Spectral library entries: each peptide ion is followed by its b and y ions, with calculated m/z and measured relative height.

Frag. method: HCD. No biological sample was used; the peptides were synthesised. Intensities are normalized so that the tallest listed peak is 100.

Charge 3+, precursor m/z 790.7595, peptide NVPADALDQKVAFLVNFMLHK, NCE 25
147.113/2(y1) 214.119/31(b2) 284.172/2(y2) 311.171/1(b3)
397.256/2(y3) 501.284/1(y8(2+)) 574.818/1(y9(2+)) 675.365/1(y5)
685.359/2(b13(2+)) 787.947/1(y13(2+)) 789.408/4(y6) 791.435/100(b15(2+))
845.461/2(y14(2+)) 888.476/5(y7) 902.003/2(y15(2+)) 937.521/5(y16(2+))
995.035/5(y17(2+)) 1001.560/2(y8) 1030.553/4(y18(2+)) 1079.080/90(y19(2+))
1148.629/1(y9) 1219.666/2(y10)

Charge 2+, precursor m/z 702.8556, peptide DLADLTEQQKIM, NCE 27
150.058/25(y1) 229.118/100(b2) 263.142/29(y2) 300.155/38(b3)
391.237/29(y3) 415.182/65(b4) 495.768/2(y8(2+)) 519.296/10(y4)
528.266/33(b5) 571.788/13(b10(2+)) 628.330/4(b11(2+)) 629.314/24(b6)
647.354/13(y5) 758.357/12(b7) 776.397/24(y6) 877.445/59(y7)
886.415/18(b8) 990.529/24(y8) 1014.474/39(b9) 1105.556/46(y9)
1142.569/26(b10) 1176.593/40(y10) 1255.653/19(b11)

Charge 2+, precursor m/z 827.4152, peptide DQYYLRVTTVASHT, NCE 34
120.066/2(y1) 244.093/78(b2) 257.124/100(y2) 344.156/38(y3)
407.156/31(b3) 415.194/27(y4) 469.740/1(b7(2+)) 514.262/6(y5)
520.264/4(b8(2+)) 570.219/11(b4) 570.788/4(b9(2+)) 615.310/5(y6)
620.322/1(b10(2+)) 624.341/2(y11(2+)) 655.841/1(b11(2+)) 683.304/5(b5)
699.357/1(b12(2+)) 705.872/4(y12(2+)) 716.357/4(y7) 767.886/7(b13(2+))
769.902/9(y13(2+)) 815.426/3(y8) 839.405/14(b6) 938.473/6(b7)
971.527/5(y9) 1039.521/9(b8) 1084.611/6(y10) 1140.568/24(b9)
1239.637/30(b10) 1247.674/8(y11) 1310.674/47(b11) 1397.706/82(b12)
1410.738/5(y12)

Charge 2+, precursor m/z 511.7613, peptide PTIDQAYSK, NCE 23
147.113/30(y1) 199.108/72(b2) 234.145/20(y2) 312.192/13(b3)
397.208/17(y3) 427.219/21(b4) 468.245/12(y4) 711.331/56(y6)
789.378/11(b7) 824.415/100(y7) 925.463/53(y8)

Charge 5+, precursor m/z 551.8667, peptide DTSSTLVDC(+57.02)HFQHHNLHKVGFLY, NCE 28
182.081/100(y1) 217.082/59(b2) 295.165/18(y2) 304.114/4(b3)
498.265/11(y12(3+)) 499.255/4(y4) 545.806/4(y9(2+)) 592.974/8(y14(3+))
605.278/7(b6) 614.335/13(y10(2+)) 646.318/34(y15(3+)) 682.865/8(y11(2+))
684.660/47(y16(3+)) 717.683/81(y17(3+)) 746.894/4(y12(2+)) 755.378/43(y18(3+))
789.060/22(y19(3+)) 818.071/7(y20(3+)) 820.428/12(y13(2+)) 863.477/6(y7)
888.958/5(y14(2+)) 968.973/4(y15(2+)) 976.561/4(y8) 1026.486/8(y16(2+))
1076.021/6(y17(2+)) 1090.604/4(y9)

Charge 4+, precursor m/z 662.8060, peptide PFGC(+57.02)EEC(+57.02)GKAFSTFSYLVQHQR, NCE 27
175.119/14(y1) 245.128/26(b2) 303.178/16(y2) 334.185/17(y5(2+))
390.727/12(y6(2+)) 440.236/28(y3) 472.259/16(y7(2+)) 515.775/10(y8(2+))
568.295/53(y4) 568.729/8(b10(2+)) 590.309/7(y15(3+)) 591.223/6(b5)
643.653/12(y16(3+)) 667.363/58(y5) 683.349/12(y11(2+)) 720.266/8(b6)
756.883/12(y12(2+)) 780.448/30(y6) 783.025/10(y19(3+)) 792.402/29(y13(2+))
802.032/100(y20(3+)) 851.055/58(y21(3+)) 853.353/13(b15(2+)) 884.960/6(y15(2+))
943.511/12(y7) 964.975/6(y16(2+)) 1029.497/6(y17(2+)) 1030.543/19(y8)

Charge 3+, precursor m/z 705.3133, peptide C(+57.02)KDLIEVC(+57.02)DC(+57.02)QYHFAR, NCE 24
175.119/9(y1) 246.156/5(y2) 289.133/22(b2) 393.224/9(y3)
404.160/8(b3) 491.222/21(y7(2+)) 517.244/8(b4) 530.283/16(y4)
628.750/15(y9(2+)) 678.285/37(y10(2+)) 693.347/15(y5) 742.806/56(y11(2+))
799.348/40(y12(2+)) 858.439/7(b7) 861.358/8(b13(2+)) 913.403/100(y14(2+))
981.436/7(y7) 1096.463/7(y8) 1256.494/9(y9)